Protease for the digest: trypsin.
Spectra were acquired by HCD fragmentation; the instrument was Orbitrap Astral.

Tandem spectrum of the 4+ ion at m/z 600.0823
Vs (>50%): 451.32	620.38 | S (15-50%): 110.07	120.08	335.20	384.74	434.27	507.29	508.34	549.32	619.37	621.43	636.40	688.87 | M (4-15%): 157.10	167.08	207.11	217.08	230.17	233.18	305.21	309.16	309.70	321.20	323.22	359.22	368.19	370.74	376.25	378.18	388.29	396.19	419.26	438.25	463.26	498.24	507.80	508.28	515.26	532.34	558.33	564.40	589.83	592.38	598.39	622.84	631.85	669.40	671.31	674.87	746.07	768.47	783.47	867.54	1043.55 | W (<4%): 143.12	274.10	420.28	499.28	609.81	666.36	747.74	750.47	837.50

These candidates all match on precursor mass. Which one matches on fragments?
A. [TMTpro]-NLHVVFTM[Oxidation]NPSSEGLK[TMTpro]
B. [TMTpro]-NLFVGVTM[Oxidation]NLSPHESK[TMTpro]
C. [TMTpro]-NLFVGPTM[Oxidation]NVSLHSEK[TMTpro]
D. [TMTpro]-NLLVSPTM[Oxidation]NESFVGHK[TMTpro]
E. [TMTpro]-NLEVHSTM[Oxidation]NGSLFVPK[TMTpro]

A, that is, [TMTpro]-NLHVVFTM[Oxidation]NPSSEGLK[TMTpro].

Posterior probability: 99%
Assigned peaks:
451.32 → y1
335.20 → b3(2+)
384.74 → b4(2+)
621.43 → y3
110.07 → imm. H
434.27 → b5(2+)
120.08 → imm. F
688.87 → b9(2+)
549.32 → b7-H2O(2+)
631.85 → b8(2+)
669.40 → b3
768.47 → b4
532.34 → b2
622.84 → b8-H2O(2+)
867.54 → b5
507.80 → b6(2+)
564.40 → y2
558.33 → b7(2+)
305.21 → intact tag
217.08 → int. SE
419.26 → b1
750.47 → y4
274.10 → int. SEG
837.50 → y5